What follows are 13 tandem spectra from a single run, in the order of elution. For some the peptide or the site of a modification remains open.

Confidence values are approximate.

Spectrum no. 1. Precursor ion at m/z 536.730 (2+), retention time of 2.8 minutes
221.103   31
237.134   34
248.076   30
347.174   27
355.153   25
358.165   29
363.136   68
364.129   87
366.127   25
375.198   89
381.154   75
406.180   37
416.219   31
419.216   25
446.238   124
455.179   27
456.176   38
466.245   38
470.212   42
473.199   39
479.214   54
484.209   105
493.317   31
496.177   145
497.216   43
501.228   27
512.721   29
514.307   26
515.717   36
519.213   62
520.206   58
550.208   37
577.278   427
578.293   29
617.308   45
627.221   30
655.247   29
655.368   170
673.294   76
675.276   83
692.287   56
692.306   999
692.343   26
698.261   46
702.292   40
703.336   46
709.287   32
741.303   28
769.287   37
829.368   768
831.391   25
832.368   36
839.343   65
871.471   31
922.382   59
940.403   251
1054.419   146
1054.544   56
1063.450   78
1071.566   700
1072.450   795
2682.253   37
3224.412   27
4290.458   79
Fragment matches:
ion	m/z
y3 +AER	375.20
y4 +A	446.24
y5 +M	577.28
y6 +D	692.31
y7 +H	829.37
y8++ +Q	479.21
b3 +DQH	381.15
b4 +D	496.18
b5 +M	627.22
b6 +A	698.26
b7 +A	769.29
y6-NH3	675.28
y7-H2O++	406.18
y8-NH3	940.40
y8-H2O++	470.21
b3-H2O	363.14
b3-NH3	364.13
a7	741.30
p	1072.45
Call: DQHDMAAER 99%
Elemental formula: C41H65N15O17S
Bond coverage: 7 of 8
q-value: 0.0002

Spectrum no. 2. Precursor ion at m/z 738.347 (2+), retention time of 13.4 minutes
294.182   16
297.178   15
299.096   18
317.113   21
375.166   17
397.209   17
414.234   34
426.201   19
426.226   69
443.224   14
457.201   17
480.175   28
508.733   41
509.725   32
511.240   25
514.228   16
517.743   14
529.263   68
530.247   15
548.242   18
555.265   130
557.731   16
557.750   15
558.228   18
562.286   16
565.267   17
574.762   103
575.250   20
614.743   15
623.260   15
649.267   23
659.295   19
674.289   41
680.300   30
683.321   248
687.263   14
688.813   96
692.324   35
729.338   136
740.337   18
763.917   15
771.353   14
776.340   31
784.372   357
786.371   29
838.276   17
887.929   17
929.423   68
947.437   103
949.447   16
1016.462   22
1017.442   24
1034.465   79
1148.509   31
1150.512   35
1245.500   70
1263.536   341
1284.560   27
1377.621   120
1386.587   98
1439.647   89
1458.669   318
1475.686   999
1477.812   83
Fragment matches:
ion	m/z
y3 +NHR	426.23
y4 +E	555.27
y5 +Q	683.32
y6 +T	784.37
y7 +Y	947.44
y8 +S	1034.47
y8++	517.74
y9 +N	1148.51
y9++	574.76
y10 +D	1263.54
y11++ +L	688.81
b5	529.26
b6 +Y	692.32
y7-H2O	929.42
y8-H2O	1016.46
y8-NH3	1017.44
y8-H2O++	508.73
y10-H2O++	623.26
y11-NH3++	680.30
b7-NH3	776.34
b11-NH3	1284.56
p-H2O++	729.34
p	1475.69
internal DNS	317.11
internal DNSY	480.18
Call: VLDNSYTQENHR 99%
Elemental formula: C61H94N20O23
Bond coverage: 9 of 11
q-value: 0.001

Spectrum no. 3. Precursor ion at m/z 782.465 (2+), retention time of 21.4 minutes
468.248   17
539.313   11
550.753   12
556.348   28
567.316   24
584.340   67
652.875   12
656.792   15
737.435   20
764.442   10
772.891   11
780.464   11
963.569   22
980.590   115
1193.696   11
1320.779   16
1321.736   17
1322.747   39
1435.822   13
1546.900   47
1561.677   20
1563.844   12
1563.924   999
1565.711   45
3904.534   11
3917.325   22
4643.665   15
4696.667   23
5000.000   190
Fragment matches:
ion	m/z
y9	980.59
y11 +NV	1193.70
y12 +E	1322.75
y13 +I	1435.82
b5	584.34
b7 +PV	780.46
b12	1320.78
y9-NH3	963.57
y12-H2O++	652.88
b4-NH3	468.25
b5-NH3	567.32
a5	556.35
p	1563.92
Call: KIENVPVALNNKPK 90%
Elemental formula: C70H122N20O20
Bond coverage: 6 of 13
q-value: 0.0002

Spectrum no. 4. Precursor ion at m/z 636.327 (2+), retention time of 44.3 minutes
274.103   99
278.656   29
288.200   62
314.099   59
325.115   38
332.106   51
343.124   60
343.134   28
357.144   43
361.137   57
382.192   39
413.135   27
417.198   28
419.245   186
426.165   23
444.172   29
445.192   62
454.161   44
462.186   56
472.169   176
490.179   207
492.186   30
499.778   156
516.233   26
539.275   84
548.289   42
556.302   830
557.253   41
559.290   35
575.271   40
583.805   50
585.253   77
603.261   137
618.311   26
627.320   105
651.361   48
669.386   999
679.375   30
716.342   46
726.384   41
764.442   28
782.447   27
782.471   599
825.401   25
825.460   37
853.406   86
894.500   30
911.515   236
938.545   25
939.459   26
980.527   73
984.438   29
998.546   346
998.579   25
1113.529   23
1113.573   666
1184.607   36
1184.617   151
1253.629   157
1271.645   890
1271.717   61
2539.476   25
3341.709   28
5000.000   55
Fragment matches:
ion	m/z
y2 +IR	288.20
y3 +M	419.25
y4 +H	556.30
y5 +I	669.39
y6 +I	782.47
y7 +E	911.52
y8 +S	998.55
y8++	499.78
y9 +D	1113.57
y10 +A	1184.61
b3 +SAD	274.10
b4 +S	361.14
b5 +E	490.18
b6 +I	603.26
b7 +I	716.34
b8 +H	853.41
b9 +M	984.44
y4-NH3	539.28
y8-H2O	980.53
y9-H2O++	548.29
y10-H2O++	583.81
b4-H2O	343.12
b5-H2O	472.17
b6-H2O	585.25
a5	462.19
a6	575.27
p-H2O++	627.32
p	1271.65
internal DSE-H2O	314.10
internal DSE	332.11
internal IHM	382.19
internal DSEI	445.19
Call: SADSEIIHMIR 99%
Elemental formula: C53H90N16O18S
Bond coverage: 9 of 10
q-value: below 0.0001

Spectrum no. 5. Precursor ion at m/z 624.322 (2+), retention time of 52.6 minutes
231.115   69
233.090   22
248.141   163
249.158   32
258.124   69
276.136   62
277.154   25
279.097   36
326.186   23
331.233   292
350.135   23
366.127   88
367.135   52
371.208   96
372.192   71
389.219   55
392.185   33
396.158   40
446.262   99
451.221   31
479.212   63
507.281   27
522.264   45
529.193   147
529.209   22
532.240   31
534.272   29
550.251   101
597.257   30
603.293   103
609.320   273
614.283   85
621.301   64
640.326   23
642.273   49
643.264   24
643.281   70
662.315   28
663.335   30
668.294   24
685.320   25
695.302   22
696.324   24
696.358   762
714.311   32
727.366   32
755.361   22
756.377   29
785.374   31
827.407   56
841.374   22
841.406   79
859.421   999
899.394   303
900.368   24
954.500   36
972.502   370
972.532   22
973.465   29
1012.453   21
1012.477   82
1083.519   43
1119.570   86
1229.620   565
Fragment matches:
ion	m/z
y3 +LAK	331.23
y4 +D	446.26
y5 +Y	609.32
y6 +S	696.36
y7 +Y	859.42
y8 +I	972.50
y9 +F	1119.57
b2 +QF	276.14
b3 +I	389.22
y7-H2O	841.41
y8-H2O	954.50
b2-H2O	258.12
b3-H2O	371.21
b3-NH3	372.19
b4-H2O	534.27
b5-H2O	621.30
b7-H2O	899.39
b7-NH3	900.37
b8-H2O	1012.48
b9-H2O	1083.52
a2	248.14
internal IY-CO	249.16
internal IY	277.15
internal YD	279.10
internal YDL	392.19
internal SYDL	479.21
internal YSYD	529.19
Call: QFIYSYDLAK 99%
Elemental formula: C60H86N12O17
Bond coverage: 7 of 9
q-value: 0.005

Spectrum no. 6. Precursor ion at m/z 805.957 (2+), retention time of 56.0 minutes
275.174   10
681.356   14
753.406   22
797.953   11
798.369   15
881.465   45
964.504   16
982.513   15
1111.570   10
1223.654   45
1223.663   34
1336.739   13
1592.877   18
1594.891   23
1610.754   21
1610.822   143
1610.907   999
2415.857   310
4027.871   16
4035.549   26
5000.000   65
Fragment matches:
ion	m/z
y2 +QK	275.17
b7	753.41
b8 +Q	881.47
b9 +T	982.51
b11 +QL	1223.65
b12 +I	1336.74
b9-H2O	964.50
p	1610.91
Call: [-17.0265]-QFGRPLAQTQLIQK 90%
Elemental formula: C73H119N21O20
Bond coverage: 5 of 13
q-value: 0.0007

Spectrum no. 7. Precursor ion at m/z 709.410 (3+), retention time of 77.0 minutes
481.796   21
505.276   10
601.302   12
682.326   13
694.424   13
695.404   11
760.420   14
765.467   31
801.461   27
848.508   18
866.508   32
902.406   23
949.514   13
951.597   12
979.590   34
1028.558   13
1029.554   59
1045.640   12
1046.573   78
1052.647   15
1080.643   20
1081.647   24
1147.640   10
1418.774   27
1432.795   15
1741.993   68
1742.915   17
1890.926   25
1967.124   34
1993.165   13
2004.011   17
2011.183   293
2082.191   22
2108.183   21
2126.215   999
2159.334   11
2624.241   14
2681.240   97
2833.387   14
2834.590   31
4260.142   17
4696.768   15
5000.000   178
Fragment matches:
ion	m/z
y8	949.51
y9 +P	1046.57
y13	1432.80
y16 +PLV	1741.99
y18 +IR	2011.18
b6	694.42
b7 +A	765.47
b8 +T	866.51
b9 +L	979.59
b10 +T	1080.64
y9-H2O	1028.56
y9-NH3	1029.55
y18-H2O	1993.17
b8-H2O	848.51
b9-NH3++	481.80
a9	951.60
a10	1052.65
p	2126.22
b10 isotope	1081.65
Call: DIRPLVATLTPTAFVDLQR 90%
Elemental formula: C96H160N26O28
Bond coverage: 8 of 18
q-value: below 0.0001

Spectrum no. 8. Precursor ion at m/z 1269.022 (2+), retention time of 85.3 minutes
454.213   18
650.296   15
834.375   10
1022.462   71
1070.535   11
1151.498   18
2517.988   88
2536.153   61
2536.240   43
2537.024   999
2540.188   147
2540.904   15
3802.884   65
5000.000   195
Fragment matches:
ion	m/z
y3 +FC[+57.0215]K	454.21
y8	1022.46
y9 +E	1151.50
y5-NH3	650.30
p	2537.02
Call: WFGYDEDDATWEPEENVFC[+57.0215]K 60%

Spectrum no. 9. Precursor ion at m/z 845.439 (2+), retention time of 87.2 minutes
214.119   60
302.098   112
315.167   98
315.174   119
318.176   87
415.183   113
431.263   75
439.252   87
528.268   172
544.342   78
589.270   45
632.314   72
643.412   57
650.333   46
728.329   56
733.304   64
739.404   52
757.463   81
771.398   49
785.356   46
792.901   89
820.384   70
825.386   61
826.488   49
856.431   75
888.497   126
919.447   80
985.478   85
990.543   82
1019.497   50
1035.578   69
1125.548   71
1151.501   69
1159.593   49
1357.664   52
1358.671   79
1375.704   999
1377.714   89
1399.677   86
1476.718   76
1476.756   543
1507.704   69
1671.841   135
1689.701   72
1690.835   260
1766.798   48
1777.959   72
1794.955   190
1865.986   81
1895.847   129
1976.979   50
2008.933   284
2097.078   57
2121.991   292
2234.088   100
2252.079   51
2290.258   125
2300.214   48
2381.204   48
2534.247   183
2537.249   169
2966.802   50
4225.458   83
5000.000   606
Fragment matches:
ion	m/z
y3 +GNK	318.18
y4 +L	431.26
y5 +L	544.34
y6 +V	643.41
y7 +N	757.46
y8 +M	888.50
y9 +F	1035.58
b7-NH3	785.36
Call: DVTPQNFMNVLLGNK 90%
Elemental formula: C74H120N20O23S
Bond coverage: 7 of 14
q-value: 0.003

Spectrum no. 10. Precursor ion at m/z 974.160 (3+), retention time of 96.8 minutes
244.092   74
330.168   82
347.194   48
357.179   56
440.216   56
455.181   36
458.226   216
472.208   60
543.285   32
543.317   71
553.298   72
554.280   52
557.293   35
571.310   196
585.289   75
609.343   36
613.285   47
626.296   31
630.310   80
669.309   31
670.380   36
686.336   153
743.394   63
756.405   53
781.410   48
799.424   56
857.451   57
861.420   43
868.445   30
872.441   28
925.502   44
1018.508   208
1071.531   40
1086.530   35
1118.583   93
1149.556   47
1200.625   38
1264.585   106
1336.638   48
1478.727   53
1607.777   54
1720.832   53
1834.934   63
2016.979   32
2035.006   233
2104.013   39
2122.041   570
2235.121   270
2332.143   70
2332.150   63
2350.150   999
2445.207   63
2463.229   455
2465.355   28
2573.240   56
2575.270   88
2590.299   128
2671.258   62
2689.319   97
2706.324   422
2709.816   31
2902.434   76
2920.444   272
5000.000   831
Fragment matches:
ion	m/z
y12	1478.73
y13 +E	1607.78
y14 +I	1720.83
y17 +SNL	2035.01
y18 +S	2122.04
y19 +L	2235.12
y20 +D	2350.15
y21 +I	2463.23
y23 +DQ	2706.32
b3 +TID	330.17
b4 +Q	458.23
b5 +I	571.31
b6 +D	686.34
b7 +L	799.42
b11	1200.63
y17-H2O	2016.98
y18-H2O	2104.01
y20-H2O	2332.14
y21-H2O	2445.21
y23-NH3	2689.32
b4-H2O	440.22
b5-H2O	553.30
b5-NH3	554.28
b6-NH3	669.31
b7-H2O	781.41
b8-H2O	868.45
a5	543.32
p	2920.44
internal DQ	244.09
internal IDQ	357.18
internal DQID	472.21
Call: TIDQIDLSSNLIESIDEYTFEHIPK 90%
Elemental formula: C130H202N30O46
Bond coverage: 10 of 24
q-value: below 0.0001

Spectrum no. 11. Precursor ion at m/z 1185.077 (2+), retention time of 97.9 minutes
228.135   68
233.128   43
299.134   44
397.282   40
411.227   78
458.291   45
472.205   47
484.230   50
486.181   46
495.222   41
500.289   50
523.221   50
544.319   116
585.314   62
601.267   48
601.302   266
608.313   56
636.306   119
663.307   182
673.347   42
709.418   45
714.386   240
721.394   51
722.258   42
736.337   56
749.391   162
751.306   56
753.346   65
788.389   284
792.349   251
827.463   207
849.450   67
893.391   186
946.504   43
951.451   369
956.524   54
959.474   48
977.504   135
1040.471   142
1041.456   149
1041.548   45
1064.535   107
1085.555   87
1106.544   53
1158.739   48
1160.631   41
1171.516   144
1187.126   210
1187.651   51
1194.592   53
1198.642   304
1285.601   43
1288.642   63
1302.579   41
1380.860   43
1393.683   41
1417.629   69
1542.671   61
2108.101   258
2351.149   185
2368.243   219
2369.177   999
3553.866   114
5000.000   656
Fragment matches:
ion	m/z
y6	663.31
y7 +E	792.35
y8 +T	893.39
y9 +F	1040.47
y10 +M	1171.52
y13 +EEL	1542.67
b5	601.30
b6 +L	714.39
b7 +L	827.46
b8 +E	956.52
b9 +E	1085.56
b10 +L	1198.64
Call: IC[+57.0215]VDLLLEELMFTEGTDQSR 99%
Elemental formula: C101H165N25O36S2
Bond coverage: 10 of 19
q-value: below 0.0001
Looks chimeric with: DFPYLLVEESIIYDEQLQR (2+, m/z 1185.59): b4 523.22, y4 544.32, b5 636.31, b6 749.39, y6 788.39, y7 951.45, b8 977.50, y8 1064.54, b9 1106.54, y17 2108.10

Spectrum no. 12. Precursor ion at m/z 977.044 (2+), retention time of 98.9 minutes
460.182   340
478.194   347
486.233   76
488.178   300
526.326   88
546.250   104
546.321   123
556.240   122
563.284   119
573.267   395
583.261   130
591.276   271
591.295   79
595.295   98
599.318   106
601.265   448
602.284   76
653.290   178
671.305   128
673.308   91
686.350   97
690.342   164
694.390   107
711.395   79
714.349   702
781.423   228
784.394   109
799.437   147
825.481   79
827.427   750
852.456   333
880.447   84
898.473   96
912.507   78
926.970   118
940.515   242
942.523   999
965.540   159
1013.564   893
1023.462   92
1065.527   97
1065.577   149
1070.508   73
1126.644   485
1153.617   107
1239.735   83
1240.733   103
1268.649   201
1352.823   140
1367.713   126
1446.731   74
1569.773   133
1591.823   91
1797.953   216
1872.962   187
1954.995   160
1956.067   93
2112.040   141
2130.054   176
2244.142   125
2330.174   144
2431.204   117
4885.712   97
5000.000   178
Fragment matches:
ion	m/z
y5	546.32
y9	942.52
y10 +A	1013.56
y11 +I	1126.64
y12 +L	1239.74
y13 +L	1352.82
b4	488.18
b5 +I	601.27
b6 +L	714.35
b7 +L	827.43
b8 +I	940.52
b5-H2O	583.26
a4	460.18
a5	573.27
a6	686.35
a7	799.44
internal WADI	486.23
y12 isotope	1240.73
Call: DWADILLIAPLDANTLAK 90%
Elemental formula: C90H145N21O27
Bond coverage: 7 of 17
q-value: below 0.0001

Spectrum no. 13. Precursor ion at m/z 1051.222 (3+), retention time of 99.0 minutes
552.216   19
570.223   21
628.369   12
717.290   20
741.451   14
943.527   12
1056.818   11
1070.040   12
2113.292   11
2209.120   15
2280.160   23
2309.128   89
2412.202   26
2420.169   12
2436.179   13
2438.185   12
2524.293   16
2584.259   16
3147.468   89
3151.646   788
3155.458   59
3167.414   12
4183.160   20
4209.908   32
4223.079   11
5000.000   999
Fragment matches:
ion	m/z
y19	2209.12
y20 +A	2280.16
y22 +IM	2524.29
b6	628.37
b7 +I	741.45
b9 +MA	943.53
p	3151.65
Call: GKSELIIMAADTTPIEILMHLPLLC[+57.0215]EDK 60%

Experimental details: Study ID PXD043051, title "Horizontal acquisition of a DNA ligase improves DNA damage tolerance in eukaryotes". This sample is of Adineta vaga origin. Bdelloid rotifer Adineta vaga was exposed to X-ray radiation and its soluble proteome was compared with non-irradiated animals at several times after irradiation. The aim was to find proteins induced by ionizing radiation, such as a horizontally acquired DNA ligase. Digestion enzyme: trypsin. Note that the instrument was timsTOF Pro.